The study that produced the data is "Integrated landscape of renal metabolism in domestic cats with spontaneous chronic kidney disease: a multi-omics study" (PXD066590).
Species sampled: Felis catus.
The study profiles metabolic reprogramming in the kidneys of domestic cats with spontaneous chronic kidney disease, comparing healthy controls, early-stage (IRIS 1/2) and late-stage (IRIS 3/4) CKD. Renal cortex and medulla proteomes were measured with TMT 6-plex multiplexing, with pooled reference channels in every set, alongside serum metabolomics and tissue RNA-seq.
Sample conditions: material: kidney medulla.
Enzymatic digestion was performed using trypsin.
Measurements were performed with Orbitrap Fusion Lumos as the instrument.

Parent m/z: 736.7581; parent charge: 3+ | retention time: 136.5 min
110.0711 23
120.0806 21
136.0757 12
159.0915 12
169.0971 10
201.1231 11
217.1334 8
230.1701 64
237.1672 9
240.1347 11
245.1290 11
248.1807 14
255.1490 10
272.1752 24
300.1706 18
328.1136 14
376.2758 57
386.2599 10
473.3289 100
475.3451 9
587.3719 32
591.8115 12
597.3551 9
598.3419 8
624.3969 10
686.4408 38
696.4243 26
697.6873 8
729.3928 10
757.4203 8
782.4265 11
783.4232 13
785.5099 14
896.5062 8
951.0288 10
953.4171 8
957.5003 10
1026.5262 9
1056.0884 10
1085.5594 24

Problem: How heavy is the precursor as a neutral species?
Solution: With 1.00728 as the proton mass, (m/z − 1.00728) × 3 = 2207.252 Da.

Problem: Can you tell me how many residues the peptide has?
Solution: It contains 18 residues.

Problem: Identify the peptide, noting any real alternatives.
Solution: WLISTQLDQPAAVVVNPK(+229.16)
Estimated confidence: 0.99

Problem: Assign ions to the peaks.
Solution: 159.0915 = immonium W, 169.0971 = int. PA, 201.1231 = int. IS, 230.1701 = cleaved tag, 237.1672 = y2++, 240.1347 = int. PAA, 272.1752 = a2, 300.1706 = b2, 376.2758 = y1, 473.3289 = y2, 587.3719 = y3, 686.4408 = y4, 729.3928 = b6, 785.5099 = y5, 957.5003 = b8, 1085.5594 = b9

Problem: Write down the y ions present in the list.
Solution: y1, y2, y3, y4 and y5.

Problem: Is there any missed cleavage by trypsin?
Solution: None present.

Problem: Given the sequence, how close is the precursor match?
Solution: Using the theoretical m/z of 736.7578, one obtains an error of +0.4 ppm.

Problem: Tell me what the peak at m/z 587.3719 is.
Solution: m/z 587.3719 is y3: the last 3 residues (NPK), charge 1+.